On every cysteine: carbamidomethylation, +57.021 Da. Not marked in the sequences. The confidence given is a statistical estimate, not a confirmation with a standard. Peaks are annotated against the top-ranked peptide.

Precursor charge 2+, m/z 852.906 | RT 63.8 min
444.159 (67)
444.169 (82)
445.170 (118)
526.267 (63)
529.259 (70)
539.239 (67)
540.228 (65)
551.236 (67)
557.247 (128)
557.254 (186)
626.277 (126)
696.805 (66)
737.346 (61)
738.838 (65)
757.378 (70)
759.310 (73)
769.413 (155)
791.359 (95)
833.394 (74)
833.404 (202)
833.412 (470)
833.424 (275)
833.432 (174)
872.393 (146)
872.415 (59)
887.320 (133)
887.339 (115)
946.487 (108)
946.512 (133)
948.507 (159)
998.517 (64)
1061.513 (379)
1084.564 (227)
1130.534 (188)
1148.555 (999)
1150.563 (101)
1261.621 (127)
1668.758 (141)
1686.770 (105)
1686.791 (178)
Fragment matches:
m/z 833.424: y7
m/z 946.512: y8
m/z 1061.513: y9
m/z 1148.555: y10
m/z 1261.621: y11
m/z 444.169: b4
m/z 557.254: b5
m/z 759.310: b7
m/z 872.393: b8
m/z 769.413: y7-CH4SO
m/z 1130.534: y10-H2O
m/z 737.346: y13-NH3 2+
m/z 539.239: b5-H2O
m/z 540.228: b5-NH3
m/z 626.277: b6-H2O
m/z 529.259: a5
Peptide call: DVNDISDLPEM(ox)TLAR
Reliability: 90%
Next best: n/a
Modified residues: oxidation on M11
Molecular formula: C70H117N19O28S
Cleavages seen: 5 of 14
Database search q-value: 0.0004
Precursor neutral mass: 1703.797 Da

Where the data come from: Proteolysis: trypsin. Acquisition instrument: timsTOF Pro.